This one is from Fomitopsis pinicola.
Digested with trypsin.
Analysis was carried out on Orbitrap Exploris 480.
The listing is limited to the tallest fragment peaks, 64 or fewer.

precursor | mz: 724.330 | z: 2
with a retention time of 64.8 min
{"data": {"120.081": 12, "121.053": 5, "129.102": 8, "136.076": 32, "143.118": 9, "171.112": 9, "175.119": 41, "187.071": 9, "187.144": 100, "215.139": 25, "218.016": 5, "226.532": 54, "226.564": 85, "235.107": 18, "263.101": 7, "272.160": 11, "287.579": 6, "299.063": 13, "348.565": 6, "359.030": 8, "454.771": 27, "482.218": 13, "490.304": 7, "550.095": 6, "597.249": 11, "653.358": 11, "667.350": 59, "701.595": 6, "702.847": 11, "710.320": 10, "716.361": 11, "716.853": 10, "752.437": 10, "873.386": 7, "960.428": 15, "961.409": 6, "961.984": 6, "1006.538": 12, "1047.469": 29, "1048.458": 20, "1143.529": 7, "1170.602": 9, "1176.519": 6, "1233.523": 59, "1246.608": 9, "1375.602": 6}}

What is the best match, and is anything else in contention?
{"TLGESSYLDC[+57.0215]FR": "99%"}

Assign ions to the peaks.
  175.119 y_1
  482.218 y_3
  597.249 y_4
  710.320 y_5
  873.386 y_6
  960.428 y_7
  1047.469 y_8
  1176.519 y_9
  1233.523 y_10
  215.139 b_2
  272.160 b_3
  187.144 a_2
  143.118 int(LG-CO)
  171.112 int(LG)
  187.071 int(GE)
  120.081 Imm-F
  136.076 Imm-Y

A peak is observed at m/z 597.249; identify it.
That peak, m/z 597.249, is y_4: the last 4 residues (DCFR), charge 1+.

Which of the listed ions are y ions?
y1, y3, y4, y5, y6, y7, y8, y9 and y10.